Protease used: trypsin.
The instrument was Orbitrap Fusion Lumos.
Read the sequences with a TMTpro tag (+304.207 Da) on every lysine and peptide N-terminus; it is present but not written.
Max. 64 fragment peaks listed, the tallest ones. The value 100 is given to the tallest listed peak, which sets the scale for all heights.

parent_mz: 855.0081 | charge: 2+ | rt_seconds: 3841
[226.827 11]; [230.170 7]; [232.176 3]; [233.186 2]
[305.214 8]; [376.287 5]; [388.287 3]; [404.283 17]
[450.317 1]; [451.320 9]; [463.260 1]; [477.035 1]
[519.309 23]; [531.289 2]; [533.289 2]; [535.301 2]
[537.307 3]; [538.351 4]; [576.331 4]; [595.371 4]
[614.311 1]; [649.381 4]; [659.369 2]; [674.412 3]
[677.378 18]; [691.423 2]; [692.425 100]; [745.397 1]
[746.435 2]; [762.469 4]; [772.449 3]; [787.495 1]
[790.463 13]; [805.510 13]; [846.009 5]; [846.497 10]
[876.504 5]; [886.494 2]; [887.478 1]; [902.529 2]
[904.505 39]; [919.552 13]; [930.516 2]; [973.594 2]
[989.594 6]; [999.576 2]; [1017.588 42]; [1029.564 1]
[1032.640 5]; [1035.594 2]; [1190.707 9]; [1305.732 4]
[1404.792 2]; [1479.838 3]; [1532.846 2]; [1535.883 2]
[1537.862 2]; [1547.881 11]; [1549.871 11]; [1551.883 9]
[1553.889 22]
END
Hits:
#1 VDGTINLPGSK, 0.99
Molecular formula: C63[13C]14H131N15[15N]4O23
Bond coverage: 10 of 10
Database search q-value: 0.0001
Order not shown by the fragments: none
Fragment matches: 451.32 = y(1)+, 538.35 = y(2)+, 595.37 = y(3)+, 692.43 = y(4)+, 805.51 = y(5)+, 919.55 = y(6)+, 1032.64 = y(7)+, 1190.71 = y(9)+, 1305.73 = y(10)+, 404.28 = b(1)+, 519.31 = b(2)+, 576.33 = b(3)+, 677.38 = b(4)+, 790.46 = b(5)+, 904.51 = b(6)+, 1017.59 = b(7)+, 674.41 = y(4)-H2O+, 787.50 = y(5)-H2O+, 902.53 = y(6)-NH3+, 659.37 = b(4)-H2O+, 772.45 = b(5)-H2O+, 886.49 = b(6)-H2O+, 887.48 = b(6)-NH3+, 999.58 = b(7)-H2O+, 376.29 = a(1)+, 649.38 = a(4)+, 762.47 = a(5)+, 989.59 = a(7)+, 846.01 = precursor-H2O++, 846.50 = precursor-NH3++, 305.21 = cleaved tag